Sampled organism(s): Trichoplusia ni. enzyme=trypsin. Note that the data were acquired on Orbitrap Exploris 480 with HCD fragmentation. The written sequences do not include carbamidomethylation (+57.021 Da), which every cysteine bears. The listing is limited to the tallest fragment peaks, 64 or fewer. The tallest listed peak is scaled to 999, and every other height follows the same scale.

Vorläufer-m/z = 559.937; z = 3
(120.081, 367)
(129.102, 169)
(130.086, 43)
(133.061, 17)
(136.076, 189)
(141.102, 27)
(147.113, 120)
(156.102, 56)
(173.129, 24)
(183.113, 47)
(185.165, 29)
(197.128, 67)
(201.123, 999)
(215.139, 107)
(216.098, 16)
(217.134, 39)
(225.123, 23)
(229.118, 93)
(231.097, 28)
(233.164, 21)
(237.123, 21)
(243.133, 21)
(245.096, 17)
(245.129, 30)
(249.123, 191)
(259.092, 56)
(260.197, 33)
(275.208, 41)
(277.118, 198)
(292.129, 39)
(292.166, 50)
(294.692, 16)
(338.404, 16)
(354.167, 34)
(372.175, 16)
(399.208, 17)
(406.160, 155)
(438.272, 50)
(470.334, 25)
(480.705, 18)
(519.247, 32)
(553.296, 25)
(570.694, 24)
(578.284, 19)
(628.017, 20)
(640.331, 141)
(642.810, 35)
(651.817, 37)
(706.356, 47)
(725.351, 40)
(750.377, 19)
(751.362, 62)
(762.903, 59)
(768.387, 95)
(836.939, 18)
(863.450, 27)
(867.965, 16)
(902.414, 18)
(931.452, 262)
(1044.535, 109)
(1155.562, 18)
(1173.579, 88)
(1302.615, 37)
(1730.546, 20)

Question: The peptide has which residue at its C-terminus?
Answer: K, lysine.

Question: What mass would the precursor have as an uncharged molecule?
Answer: It comes to 1676.789 Da, via (m/z − 1.00728) × 3.

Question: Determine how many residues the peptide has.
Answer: It has 13 residues.

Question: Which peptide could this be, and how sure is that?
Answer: DIFEEIYQSDYKK
Reliability: 0.99
Not ruled out: -

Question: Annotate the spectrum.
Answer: a2 (201.123), F immonium (120.081), y7 (931.452), FE internal (277.118), FE-CO internal (249.123), Y immonium (136.076), y1-H2O (129.102), FEE internal (406.160), y5 (640.331), y1 (147.113), y8 (1044.535), EI-CO internal (215.139), y6 (768.387), b2 (229.118), y9 (1173.579), y6-NH3 (751.362), EE internal (259.092), y3 (438.272), YK internal (292.166), y1-NH3 (130.086), y2 (275.208), y11++ (725.351), YQ internal (292.129), y10++ (651.817), y10 (1302.615), y10-H2O++ (642.810), EEI-H2O internal (354.167), IFEE internal (519.247), EE-CO internal (231.097), y4 (553.296), EI-H2O internal (225.123), EI internal (243.133), y6-H2O (750.377), y9-H2O++ (578.284), y9-H2O (1155.562), EEI internal (372.175), QS internal (216.098)

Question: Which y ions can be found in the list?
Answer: y1, y2, y3, y4, y5, y6, y7, y8, y9, y10 and y11.